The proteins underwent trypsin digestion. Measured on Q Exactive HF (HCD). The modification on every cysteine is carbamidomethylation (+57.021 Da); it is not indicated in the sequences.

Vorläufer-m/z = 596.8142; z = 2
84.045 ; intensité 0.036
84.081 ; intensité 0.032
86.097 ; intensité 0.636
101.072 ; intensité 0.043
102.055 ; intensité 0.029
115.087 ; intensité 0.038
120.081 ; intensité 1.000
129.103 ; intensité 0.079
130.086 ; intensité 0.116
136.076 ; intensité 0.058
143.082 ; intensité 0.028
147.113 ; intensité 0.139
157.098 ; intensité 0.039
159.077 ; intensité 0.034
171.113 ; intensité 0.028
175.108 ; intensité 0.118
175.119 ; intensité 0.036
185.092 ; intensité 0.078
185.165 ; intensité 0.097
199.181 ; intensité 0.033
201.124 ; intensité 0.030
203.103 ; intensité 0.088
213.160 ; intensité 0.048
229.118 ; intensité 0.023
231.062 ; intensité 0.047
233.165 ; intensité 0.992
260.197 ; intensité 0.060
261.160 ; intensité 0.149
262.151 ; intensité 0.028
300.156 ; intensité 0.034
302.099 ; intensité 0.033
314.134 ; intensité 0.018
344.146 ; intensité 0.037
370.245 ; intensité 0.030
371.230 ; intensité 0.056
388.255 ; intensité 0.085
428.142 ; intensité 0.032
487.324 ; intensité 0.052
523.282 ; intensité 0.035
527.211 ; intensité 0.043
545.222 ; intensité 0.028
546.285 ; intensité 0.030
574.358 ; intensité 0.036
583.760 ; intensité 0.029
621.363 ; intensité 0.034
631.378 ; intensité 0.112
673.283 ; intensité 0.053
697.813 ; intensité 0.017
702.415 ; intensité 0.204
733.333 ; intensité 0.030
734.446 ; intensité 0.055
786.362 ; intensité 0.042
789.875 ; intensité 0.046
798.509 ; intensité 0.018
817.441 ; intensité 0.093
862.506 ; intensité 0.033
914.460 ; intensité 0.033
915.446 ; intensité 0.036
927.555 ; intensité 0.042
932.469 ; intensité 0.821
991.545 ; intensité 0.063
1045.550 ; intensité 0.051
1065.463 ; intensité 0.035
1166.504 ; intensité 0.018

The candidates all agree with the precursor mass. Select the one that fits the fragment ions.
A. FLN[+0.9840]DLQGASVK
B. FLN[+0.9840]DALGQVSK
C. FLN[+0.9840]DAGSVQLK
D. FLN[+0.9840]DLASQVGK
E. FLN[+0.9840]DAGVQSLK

FLN[+0.9840]DAGSVQLK, labeled C. Matched fragment ions of the b and y series: 7 for A, 8 for B, 12 for C, 7 for D and 10 for E.

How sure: 99%
Assigned peaks: 84.045 = imm. Q-NH3; 84.081 = imm. K-NH3; 86.097 = imm. L/I; 101.072 = imm. Q; 120.081 = imm. F; 129.103 = y(1)-H2O; 130.086 = y(1)-NH3; 147.113 = y(1); 201.124 = internal LN[+0.9840]-CO; 229.118 = internal LN[+0.9840]; 231.062 = internal N[+0.9840]D; 233.165 = a(2); 260.197 = y(2); 261.160 = b(2); 302.099 = internal N[+0.9840]DA; 344.146 = internal LN[+0.9840]D; 370.245 = y(3)-H2O; 371.230 = y(3)-NH3; 388.255 = y(3); 487.324 = y(4); 523.282 = y(10)++; 545.222 = b(5)-NH3; 574.358 = y(5); 631.378 = y(6); 702.415 = y(7); 817.441 = y(8); 914.460 = y(9)-H2O; 915.446 = y(9)-NH3; 932.469 = y(9); 1045.550 = y(10)